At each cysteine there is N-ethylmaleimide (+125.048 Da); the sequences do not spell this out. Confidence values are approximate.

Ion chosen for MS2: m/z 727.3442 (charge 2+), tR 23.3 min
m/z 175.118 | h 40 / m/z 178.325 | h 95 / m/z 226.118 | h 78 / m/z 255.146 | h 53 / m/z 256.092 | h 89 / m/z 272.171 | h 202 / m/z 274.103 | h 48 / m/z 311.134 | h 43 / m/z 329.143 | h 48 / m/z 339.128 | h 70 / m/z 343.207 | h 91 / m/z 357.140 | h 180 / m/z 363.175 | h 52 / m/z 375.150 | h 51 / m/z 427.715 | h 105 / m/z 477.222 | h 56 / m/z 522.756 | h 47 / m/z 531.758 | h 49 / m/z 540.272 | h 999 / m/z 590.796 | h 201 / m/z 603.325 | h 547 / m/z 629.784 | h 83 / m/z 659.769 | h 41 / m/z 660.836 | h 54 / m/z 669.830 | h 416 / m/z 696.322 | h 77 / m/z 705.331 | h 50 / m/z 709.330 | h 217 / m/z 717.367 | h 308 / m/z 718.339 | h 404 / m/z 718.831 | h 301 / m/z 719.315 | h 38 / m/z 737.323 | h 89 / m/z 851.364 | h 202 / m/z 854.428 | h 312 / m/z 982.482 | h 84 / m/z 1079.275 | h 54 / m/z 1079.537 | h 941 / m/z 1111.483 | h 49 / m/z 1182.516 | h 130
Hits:
- N[Deamidated]GTTPQHNPYAPR (very strong, 99%)
Formula: C62H92N20O21; Calculated mass: 1452.6746 Da; Precursor mass error: -0.5 ppm; Matched intensity: 91%; Backbone bonds with an ion: 10 of 12; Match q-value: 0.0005; Precursor neutral mass: 1452.674 Da; Residues the ladder does not order: G2-T3, P9-Y10
Fragment ions:
mz,ion
175.118,y1
272.171,y2
343.207,y3
603.325,y5
717.367,y6
854.428,y7
427.715,y7^2
982.482,y8
1079.537,y9
540.272,y9^2
590.796,y10^2
669.830,y12^2
274.103,b3
375.150,b4
737.323,b7
851.364,b8
1111.483,b10
1182.516,b11
255.146,y2-17
531.758,y9-17^2
256.092,b3-18
357.140,b4-18
719.315,b7-18
709.330,a7
718.339,precursor-18^2
718.831,precursor-17^2
226.118,internal PQ
363.175,internal PQH
477.222,internal PQHN

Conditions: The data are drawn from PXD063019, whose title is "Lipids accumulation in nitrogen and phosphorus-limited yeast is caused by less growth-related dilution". The study covers Yarrowia lipolytica and Rhodotorula toruloides. Sample details: strain: IFO0880; material: cells; method: label-free data-dependent acquisition, Orbitrap Fusion Lumos. Digest: trypsin. Note that fragmentation was by HCD.